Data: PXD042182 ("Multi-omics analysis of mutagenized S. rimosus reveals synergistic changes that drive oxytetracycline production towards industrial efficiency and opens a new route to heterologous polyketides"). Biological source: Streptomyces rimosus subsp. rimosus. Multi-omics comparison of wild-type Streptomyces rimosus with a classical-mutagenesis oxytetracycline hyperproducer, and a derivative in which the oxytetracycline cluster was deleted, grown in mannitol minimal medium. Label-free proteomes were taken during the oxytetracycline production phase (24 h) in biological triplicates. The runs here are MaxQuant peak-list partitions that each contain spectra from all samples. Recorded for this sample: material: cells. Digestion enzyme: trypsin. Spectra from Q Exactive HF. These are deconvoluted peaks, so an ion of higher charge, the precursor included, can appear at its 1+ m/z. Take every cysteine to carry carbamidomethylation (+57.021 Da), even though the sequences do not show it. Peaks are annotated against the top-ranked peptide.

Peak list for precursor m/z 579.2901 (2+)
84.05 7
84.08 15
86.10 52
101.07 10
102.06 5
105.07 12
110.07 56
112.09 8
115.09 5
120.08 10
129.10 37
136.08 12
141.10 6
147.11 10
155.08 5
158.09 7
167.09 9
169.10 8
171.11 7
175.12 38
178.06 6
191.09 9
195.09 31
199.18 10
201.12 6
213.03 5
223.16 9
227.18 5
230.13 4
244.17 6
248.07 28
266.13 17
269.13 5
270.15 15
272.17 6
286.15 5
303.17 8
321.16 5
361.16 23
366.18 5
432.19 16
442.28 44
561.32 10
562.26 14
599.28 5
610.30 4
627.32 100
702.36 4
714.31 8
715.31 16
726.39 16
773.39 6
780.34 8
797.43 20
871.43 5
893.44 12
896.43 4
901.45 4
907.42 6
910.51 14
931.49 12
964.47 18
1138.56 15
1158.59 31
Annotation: 175.12 -> y1 +R | 272.17 -> y2 +P | 627.32 -> y6 | 726.39 -> y7 +V | 797.43 -> y8 +A | 910.51 -> y9 +L | 248.07 -> b2 +SC | 361.16 -> b3 +L | 432.19 -> b4 +A | 158.09 -> y1-17 | 610.30 -> b6-18 | 86.10 -> immonium L/I | 112.09 -> immonium R-17
Best match: SCLAVPGSNPR
How sure: 99%
Elemental formula: C47H80N16O16S
Theoretical neutral mass: 1156.5659 Da
Precursor error: -0.2 ppm
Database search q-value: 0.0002
Taxon: Streptomyces rimosus
Residues whose order the peaks leave open: S1-C2, P6-N9